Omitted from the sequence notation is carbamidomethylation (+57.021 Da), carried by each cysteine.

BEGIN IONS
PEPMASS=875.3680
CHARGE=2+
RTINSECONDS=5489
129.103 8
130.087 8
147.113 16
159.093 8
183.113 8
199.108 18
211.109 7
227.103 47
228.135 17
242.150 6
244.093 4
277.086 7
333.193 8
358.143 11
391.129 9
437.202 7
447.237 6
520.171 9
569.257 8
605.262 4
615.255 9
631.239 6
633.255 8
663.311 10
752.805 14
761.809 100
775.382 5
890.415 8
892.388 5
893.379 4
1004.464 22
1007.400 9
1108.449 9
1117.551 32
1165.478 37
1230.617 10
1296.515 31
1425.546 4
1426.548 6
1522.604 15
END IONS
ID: LNPEMGTDNDSENWK
Confidence: 90%
Competing matches: -
PTMs: none
Mass error: -5.6 ppm
Intensity explained: 73%
Species: Homo sapiens
Measured neutral mass: 1748.721 Da
Ion assignments: 129.103 (y1-H2O), 130.087 (y1-NH3), 147.113 (y1), 159.093 (W immonium), 199.108 (int. PE-CO), 211.109 (b2-NH3), 227.103 (int. PE), 228.135 (b2), 244.093 (int. EN), 333.193 (y2), 358.143 (int. PEM), 437.202 (b4-NH3), 447.237 (y3), 631.239 (int. PEMGTD), 663.311 (y5), 752.805 (y13-H2O^2+), 761.809 (y13^2+), 892.388 (y7), 1007.400 (y8), 1108.449 (y9), 1165.478 (y10), 1296.515 (y11), 1425.546 (y12), 1426.548 (y12 isotope), 1522.604 (y13)

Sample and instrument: The sample derives from Homo sapiens. Sample conditions: method: Q Exactive, LC-MS/MS. Fragmentation technique: HCD.